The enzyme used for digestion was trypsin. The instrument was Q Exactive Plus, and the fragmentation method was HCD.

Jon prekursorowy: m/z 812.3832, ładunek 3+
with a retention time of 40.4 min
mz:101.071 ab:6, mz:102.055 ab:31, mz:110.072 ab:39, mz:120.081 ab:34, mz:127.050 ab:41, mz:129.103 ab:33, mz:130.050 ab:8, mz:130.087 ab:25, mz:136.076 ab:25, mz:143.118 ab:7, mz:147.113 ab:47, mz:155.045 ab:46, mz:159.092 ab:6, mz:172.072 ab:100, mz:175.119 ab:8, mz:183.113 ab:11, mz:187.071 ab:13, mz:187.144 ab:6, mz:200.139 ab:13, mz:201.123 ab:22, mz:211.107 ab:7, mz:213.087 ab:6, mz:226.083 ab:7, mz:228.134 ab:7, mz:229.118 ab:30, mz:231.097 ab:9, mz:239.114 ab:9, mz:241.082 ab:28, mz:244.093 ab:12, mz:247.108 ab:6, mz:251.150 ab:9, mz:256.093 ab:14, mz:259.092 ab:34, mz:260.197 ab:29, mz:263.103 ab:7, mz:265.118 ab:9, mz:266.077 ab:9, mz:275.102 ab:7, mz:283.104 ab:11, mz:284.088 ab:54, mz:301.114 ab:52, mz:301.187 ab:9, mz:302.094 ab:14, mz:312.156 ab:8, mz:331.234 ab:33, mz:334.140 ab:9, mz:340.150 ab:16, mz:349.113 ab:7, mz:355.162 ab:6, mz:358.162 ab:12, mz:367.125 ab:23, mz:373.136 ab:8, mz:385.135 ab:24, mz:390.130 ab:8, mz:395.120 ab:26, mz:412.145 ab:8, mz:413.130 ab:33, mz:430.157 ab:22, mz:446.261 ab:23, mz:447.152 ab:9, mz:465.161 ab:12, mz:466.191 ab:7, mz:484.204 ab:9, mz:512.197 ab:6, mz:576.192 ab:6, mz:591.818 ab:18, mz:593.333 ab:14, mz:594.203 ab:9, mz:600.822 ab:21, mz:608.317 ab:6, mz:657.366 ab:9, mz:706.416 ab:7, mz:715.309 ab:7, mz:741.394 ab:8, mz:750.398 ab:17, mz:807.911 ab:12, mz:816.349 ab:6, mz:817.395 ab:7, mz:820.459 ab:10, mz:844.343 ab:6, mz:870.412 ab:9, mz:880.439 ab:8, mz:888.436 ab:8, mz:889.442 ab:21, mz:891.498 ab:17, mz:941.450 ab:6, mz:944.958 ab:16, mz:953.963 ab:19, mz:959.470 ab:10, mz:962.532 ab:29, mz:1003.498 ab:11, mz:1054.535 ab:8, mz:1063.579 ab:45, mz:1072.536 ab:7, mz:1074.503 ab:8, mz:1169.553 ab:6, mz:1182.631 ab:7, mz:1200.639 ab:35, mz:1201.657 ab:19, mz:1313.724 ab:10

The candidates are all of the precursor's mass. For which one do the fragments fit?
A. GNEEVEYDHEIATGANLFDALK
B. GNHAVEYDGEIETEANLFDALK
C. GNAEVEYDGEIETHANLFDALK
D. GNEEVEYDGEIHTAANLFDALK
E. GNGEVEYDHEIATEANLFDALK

It is D, GNEEVEYDGEIHTAANLFDALK. Match counts for b and y ions: 16 for A, 9 for B, 9 for C, 22 for D and 9 for E.

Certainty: 0.99
Fragment annotation:
102.06 → immonium E
110.07 → immonium H
120.08 → immonium F
129.10 → y1-18
130.09 → y1-17
136.08 → immonium Y
147.11 → y1
155.05 → b2-17
172.07 → b2
187.07 → internal GE
200.14 → internal NL-28
201.12 → internal EV-28
211.11 → internal EV-18
226.08 → internal NE-18
228.13 → internal NL
229.12 → internal EV
231.10 → internal EE-28
239.11 → internal HT
241.08 → internal EE-18
244.09 → internal NE
251.15 → internal IH
259.09 → internal EE
260.20 → y2
263.10 → internal FD
283.10 → b3-18
284.09 → b3-17
301.11 → b3
331.23 → y3
334.14 → internal FDA
340.15 → internal EEV-18
358.16 → internal EEV
373.14 → internal NEE
412.15 → b4-18
413.13 → b4-17
430.16 → b4
446.26 → y4
465.16 → internal EYDG
512.20 → b5-17
591.82 → y11-18^2+
593.33 → y5
600.82 → y11^2+
657.37 → y12^2+
706.42 → y6
741.39 → y14-18^2+
750.40 → y14^2+
807.91 → y15^2+
820.46 → y7
880.44 → y16-18^2+
889.44 → y16^2+
891.50 → y8
944.96 → y17-18^2+
953.96 → y17^2+
962.53 → y9
1003.50 → y18^2+
1063.58 → y10
1182.63 → y11-18
1200.64 → y11
1313.72 → y12